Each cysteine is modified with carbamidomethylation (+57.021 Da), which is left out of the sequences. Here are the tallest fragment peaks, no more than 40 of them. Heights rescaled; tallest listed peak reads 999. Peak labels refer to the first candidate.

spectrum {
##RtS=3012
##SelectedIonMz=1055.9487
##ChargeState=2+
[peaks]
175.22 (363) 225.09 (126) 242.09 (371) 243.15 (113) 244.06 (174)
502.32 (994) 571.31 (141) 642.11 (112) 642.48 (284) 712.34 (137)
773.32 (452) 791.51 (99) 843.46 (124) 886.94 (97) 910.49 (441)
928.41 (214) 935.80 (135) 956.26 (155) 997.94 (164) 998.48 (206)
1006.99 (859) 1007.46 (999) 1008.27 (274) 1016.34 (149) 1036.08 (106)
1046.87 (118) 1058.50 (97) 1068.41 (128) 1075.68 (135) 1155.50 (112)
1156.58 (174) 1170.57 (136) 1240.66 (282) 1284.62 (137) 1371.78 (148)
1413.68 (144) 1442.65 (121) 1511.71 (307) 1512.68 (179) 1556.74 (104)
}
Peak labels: 1007.46: prec-H3PO4++ | 502.32: y4+ | 773.32: y7-H3PO4+ | 910.49: y8-H3PO4+ | 242.09: b2+ | 175.22: y1+ | 1511.71: y12+ | 642.48: y6-H3PO4+ | 1240.66: b10+ | 928.41: a8+ | 1512.68: y12+ iso1 | 956.26: b8+ | 1371.78: b11+ | 1413.68: y12-H3PO4+ | 571.31: y5-H3PO4+ | 712.34: b6-NH3+ | 1284.62: y11-H3PO4+ | 1170.57: y10-H3PO4+ | 935.80: y15++ | 225.09: b2-NH3+ | 843.46: b7+ | 1442.65: b12+ | 1046.87: prec-H2O++ | 1155.50: y9+
Rank 1: LQNEDENIFHMAS(ph)PTER 0.98
Formula: C85H132N25O34PS
Calculated mass: 2109.8827 Da
Precursor mass error: +0.1 ppm
Share of listed intensity explained: 69%
Protein's organism: Mus musculus
Measured neutral mass: 2109.883 Da

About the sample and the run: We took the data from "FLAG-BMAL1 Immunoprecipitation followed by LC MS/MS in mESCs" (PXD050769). In terms of species, the sample is from Mus musculus. The study maps the nuclear interactome of the circadian transcription factor BMAL1 in mouse embryonic stem cells. Anti-FLAG immunoprecipitations from nuclear extracts of FLAG-BMAL1 expressing cells are compared with control immunoprecipitations from parental JM8 cells, in duplicate. Sample conditions: strain: embryonic stem cells; material: nuclear extract; genotype: FLAG-BMAL1 expressing; treatment: anti-FLAG immunoprecipitation; extract: anti-FLAG pull-down, on-bead tryptic digest. The enzyme used for digestion was trypsin. Data were collected with HCD fragmentation on LTQ Orbitrap. Low-resolution MS/MS; allow 0.5 m/z on fragment masses.